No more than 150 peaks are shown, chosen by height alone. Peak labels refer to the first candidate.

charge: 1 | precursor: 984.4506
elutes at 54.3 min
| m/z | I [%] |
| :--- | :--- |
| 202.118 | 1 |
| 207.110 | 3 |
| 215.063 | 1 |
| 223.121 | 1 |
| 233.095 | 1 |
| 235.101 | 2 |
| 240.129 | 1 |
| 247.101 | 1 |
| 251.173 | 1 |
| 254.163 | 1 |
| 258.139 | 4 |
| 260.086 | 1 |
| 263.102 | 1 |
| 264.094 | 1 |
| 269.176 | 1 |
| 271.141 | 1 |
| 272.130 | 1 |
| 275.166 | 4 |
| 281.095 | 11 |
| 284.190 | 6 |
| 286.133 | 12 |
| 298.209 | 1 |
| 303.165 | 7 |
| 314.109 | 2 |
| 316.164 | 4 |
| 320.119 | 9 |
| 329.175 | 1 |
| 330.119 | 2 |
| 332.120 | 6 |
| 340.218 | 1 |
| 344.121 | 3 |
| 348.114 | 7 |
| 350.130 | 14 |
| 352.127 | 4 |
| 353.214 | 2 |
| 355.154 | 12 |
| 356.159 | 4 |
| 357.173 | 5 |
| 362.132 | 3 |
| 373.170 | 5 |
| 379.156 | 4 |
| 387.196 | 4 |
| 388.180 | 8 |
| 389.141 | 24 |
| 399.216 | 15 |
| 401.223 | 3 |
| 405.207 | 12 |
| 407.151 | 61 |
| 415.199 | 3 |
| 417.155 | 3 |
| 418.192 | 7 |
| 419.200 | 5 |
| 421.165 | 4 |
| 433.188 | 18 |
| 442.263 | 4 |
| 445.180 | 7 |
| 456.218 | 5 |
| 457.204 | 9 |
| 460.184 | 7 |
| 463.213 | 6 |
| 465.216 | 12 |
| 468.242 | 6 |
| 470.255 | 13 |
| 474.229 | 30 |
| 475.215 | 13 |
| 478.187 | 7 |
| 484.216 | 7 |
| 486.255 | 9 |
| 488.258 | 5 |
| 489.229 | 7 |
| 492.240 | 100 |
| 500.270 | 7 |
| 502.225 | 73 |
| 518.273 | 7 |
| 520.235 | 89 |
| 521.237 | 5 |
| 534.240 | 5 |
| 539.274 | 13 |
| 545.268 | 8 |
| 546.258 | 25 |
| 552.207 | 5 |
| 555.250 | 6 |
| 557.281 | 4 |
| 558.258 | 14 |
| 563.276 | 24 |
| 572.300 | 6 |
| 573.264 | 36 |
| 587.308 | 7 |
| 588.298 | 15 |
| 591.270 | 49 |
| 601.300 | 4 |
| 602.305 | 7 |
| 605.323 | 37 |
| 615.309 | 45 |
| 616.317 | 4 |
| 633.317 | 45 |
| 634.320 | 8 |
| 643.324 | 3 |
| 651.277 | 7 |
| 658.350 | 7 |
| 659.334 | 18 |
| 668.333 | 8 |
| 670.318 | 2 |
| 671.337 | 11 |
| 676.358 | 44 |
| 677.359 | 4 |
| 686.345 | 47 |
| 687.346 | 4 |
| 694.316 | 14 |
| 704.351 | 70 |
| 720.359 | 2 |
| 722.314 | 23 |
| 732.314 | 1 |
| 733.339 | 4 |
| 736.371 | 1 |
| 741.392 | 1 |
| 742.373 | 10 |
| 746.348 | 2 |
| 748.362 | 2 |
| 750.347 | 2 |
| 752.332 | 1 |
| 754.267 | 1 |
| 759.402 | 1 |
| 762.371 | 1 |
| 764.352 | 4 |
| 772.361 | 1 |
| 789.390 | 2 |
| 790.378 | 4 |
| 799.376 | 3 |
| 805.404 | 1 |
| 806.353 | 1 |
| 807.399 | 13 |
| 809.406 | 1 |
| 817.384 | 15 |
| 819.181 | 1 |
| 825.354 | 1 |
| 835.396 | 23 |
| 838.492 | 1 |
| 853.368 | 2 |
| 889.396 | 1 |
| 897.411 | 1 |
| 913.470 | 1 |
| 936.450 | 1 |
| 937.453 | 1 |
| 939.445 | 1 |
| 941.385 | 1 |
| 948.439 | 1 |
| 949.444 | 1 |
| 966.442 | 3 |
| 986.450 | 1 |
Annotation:
281.10	y2 +MM
352.13	y3 +A
465.22	y4 +I
750.35	y7 +DGI
897.41	y8 +F
235.10	b2 +SF
350.13	b3 +D
407.15	b4 +G
520.24	b5 +I
633.32	b6 +I
704.35	b7 +A
835.40	b8 +M
389.14	b4-18
502.23	b5-18
615.31	b6-18
686.35	b7-18
817.38	b8-18
207.11	a2
379.16	a4
492.24	a5
605.32	a6
676.36	a7
807.40	a8
966.44	precursor-18
284.19	internal GII
286.13	internal DGI
298.21	internal IIA
316.16	internal IAM
320.12	internal FDG
399.22	internal DGII
521.24	b5 13C
616.32	b6-18 13C
634.32	b6 13C
677.36	a7 13C
687.35	b7-18 13C
Possible sequences:
  SFDGIIAMM - 99%
Modifications: none
Monoisotopic mass: 983.4456 Da
Matched intensity: 55%
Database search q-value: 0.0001
Protein: Transcription elongation factor SPT4 (SUPT4H1, P63272)
Position in protein: 56-64
Observed mass: 983.443 Da

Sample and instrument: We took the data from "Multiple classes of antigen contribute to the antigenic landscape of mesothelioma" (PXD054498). Species: Homo sapiens. Conditions of this sample: material: pleural effusion cells; clinical group: epithelioid malignant pleural mesothelioma; extract: HLA class I peptides (W6/32 immunoprecipitation). These peptides were analyzed without prior protease digestion. The measurements were made on Bruker Daltonics timsTOF series.